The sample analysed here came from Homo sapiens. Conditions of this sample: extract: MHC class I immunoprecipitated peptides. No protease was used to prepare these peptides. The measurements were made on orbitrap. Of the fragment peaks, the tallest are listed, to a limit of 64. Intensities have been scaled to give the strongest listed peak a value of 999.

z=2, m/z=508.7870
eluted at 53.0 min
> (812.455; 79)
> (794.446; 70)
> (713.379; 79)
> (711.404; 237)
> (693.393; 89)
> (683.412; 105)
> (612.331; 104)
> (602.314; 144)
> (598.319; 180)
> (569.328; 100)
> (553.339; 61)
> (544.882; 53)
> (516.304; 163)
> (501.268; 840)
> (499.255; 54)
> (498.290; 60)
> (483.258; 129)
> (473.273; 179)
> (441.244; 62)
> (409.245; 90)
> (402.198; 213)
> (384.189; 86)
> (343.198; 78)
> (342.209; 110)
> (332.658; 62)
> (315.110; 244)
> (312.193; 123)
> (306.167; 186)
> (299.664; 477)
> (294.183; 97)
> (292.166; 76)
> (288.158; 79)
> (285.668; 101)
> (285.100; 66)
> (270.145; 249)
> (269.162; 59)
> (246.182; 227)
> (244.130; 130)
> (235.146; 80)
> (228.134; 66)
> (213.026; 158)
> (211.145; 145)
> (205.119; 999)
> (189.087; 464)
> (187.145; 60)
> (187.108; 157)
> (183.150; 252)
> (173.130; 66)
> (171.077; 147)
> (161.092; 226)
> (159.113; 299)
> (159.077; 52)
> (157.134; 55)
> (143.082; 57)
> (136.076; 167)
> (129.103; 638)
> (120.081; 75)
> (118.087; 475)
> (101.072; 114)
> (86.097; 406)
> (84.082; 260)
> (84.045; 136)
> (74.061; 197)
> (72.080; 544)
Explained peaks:
- y1+, 118.087
- y2+, 205.119
- y3+, 306.167
- y5+, 516.304
- b2+, 159.077
- b4+, 402.198
- b5+, 501.268
- b6+, 598.319
- b6++, 299.664
- b7+, 711.404
- b8+, 812.455
- y2-H2O+, 187.108
- y3-H2O+, 288.158
- y5-H2O+, 498.290
- b3-H2O+, 269.162
- b3-NH3+, 270.145
- b4-H2O+, 384.189
- b5-H2O+, 483.258
- b7-H2O+, 693.393
- b8-H2O+, 794.446
- b9-H2O++, 441.244
- a5+, 473.273
- a7+, 683.412
- TS-CO internal, 161.092
- TS-H2O internal, 171.077
- PI-CO internal, 183.150
- TS internal, 189.087
- PI internal, 211.145
- KD internal, 244.130
- PIT-H2O internal, 294.183
- PIT internal, 312.193
- KDV internal, 343.198
- immonium V, 72.080
- immonium T, 74.061
- immonium K-NH3, 84.082
- immonium L/I, 86.097
First choice: GTKDVPITSV [near certain]
PTMs: none
Molecular formula: C44H77N11O16
Calculated monoisotopic mass: 1015.5550 Da
Mass error: +4.4 ppm
Measured neutral mass: 1015.559 Da
Residues the ladder does not order: G1-T2, K3-D4